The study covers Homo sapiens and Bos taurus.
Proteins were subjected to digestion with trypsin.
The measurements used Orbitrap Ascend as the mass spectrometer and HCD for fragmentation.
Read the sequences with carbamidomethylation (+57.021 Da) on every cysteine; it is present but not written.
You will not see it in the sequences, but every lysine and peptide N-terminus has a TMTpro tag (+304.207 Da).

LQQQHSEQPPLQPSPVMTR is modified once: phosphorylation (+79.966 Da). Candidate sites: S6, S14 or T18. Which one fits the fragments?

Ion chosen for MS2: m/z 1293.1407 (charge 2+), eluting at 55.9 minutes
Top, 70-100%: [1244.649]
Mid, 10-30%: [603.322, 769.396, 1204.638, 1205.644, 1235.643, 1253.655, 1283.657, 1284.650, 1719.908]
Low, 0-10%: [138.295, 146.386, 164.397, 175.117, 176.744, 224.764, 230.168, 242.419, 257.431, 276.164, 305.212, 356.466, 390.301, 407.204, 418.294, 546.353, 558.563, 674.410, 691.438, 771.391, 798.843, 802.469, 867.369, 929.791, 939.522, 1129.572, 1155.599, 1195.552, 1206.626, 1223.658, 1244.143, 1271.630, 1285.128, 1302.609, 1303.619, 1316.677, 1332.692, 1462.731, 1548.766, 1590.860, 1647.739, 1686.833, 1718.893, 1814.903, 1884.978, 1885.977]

A fit to y2 at 276.164, y3 at 407.204 and y5 at 603.322 is obtained with S14 and not with T18. The site that agrees with b7 at 1155.599, b8 at 1283.657 and b12 at 1718.893 is S14 and not S6. The modification is located at S14, i.e. LQQQHSEQPPLQPS(ph)PVMTR.

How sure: 99%
Interpreted peaks: y7-H3PO4 at 769.396; b8 13C at 1284.650; b8 at 1283.657; y11-H3PO4 13C at 1205.644; y5 at 603.322; b12 13C at 1719.908; y11-H3PO4 at 1204.638; b12 at 1718.893; b1 at 418.294; b3 at 674.410; y11 13C at 1303.619; b4 at 802.469; y1 at 175.117; b5 at 939.522; b7 at 1155.599; a1 at 390.301; y14-H3PO4 at 1548.766; y7 at 867.369; b2 at 546.353; y11 at 1302.609; y3 at 407.204; precursor-H3PO4²⁺ at 1244.143; y12-H3PO4 at 1332.692; whole tag at 305.212; b14-H3PO4 at 1884.978; y2 at 276.164